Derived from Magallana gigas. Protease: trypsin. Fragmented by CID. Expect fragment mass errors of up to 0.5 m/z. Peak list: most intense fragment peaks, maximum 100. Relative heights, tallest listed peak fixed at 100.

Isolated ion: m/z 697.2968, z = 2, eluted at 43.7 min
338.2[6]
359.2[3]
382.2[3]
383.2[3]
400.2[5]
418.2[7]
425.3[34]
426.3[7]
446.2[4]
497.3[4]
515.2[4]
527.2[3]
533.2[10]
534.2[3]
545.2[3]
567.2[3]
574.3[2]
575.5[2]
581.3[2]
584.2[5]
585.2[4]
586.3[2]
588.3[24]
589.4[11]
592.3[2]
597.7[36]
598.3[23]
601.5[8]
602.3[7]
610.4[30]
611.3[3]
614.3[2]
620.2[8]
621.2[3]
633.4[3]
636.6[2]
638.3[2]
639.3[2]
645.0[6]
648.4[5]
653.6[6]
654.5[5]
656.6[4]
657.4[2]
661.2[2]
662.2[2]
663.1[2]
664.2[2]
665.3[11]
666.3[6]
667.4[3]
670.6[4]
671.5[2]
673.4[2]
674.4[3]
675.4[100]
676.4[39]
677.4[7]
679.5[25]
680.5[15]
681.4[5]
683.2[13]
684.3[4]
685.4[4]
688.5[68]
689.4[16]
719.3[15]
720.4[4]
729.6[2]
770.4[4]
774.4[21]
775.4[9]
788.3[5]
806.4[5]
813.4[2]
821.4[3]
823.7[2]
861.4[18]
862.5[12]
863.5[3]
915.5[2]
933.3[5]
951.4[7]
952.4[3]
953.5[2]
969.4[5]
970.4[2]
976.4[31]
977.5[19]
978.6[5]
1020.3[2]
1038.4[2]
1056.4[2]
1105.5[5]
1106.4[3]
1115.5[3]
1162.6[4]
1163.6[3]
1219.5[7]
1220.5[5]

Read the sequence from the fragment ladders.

Precursor at m/z 697.2968 and 2+, hence neutral mass 1392.579 Da.

y ladder from the C-terminus, baseline water + proton = 19.018:
y2 338.2: +319.2 = perhaps R + Y (order unknown)
y3 425.3: +87.1 = S
y4 588.3: +163.0 = Y
y5 675.4: +87.1 = S
y6 774.4: +99.0 = V
y7 861.4: +87.0 = S
y8 976.4: +115.0 = D
y9 1105.5: +129.1 = E
y10 1162.6: +57.1 = G
Final y -> MH+: 231.0 = perhaps A + C(+57.02) (order unknown)

In the b series, reading runs from the N-terminus and begins at a proton (1.007):
b? 418.2: +417.2 = an unresolved gap
b? 533.2: +115.0 = D
b? 620.2: +87.0 = S
b? 719.3: +99.1 = V
b? 806.4: +87.1 = S
b? 969.4: +163.0 = Y
b? 1056.4: +87.0 = S
Delta (MH+ - H2O - last b): 319.2 = perhaps R + Y (order unknown)

These steps get as far as <231.0>GEDSVSYS<319.2>, leaving the gaps open.

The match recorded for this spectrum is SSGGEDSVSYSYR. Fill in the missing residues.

231.0 = SSG (calculated 231.086)
319.2 = YR (calculated 319.164)
Total: 1392.579 Da calculated, 1392.579 Da from the precursor.

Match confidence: near certain
Fragment assignments: y(2) +YR 338.2, y(3) +S 425.3, y(4) +Y 588.3, y(5) +S 675.4, y(6) +V 774.4, y(7) +S 861.4, y(8) +D 976.4, y(9) +E 1105.5, y(10) +G 1162.6, y(11)^2+ +G 610.4, b(5) 418.2, b(6) +D 533.2, b(7) +S 620.2, b(8) +V 719.3, b(9) +S 806.4, b(10) +Y 969.4, b(11) +S 1056.4, b(5)-H2O 400.2, b(6)-H2O 515.2, b(9)-H2O 788.3, b(10)-H2O 951.4, b(11)-H2O 1038.4, precursor-H2O^2+ 688.5, y(3) M+1 426.3, b(6) M+1 534.2, y(4) M+1 589.4, b(7) M+1 621.2, y(5) M+1 676.4, b(8) M+1 720.4, y(6) M+1 775.4, y(7) M+1 862.5, b(10)-H2O M+1 952.4, b(10) M+1 970.4, y(8) M+1 977.5, y(9) M+1 1106.4, y(10) M+1 1163.6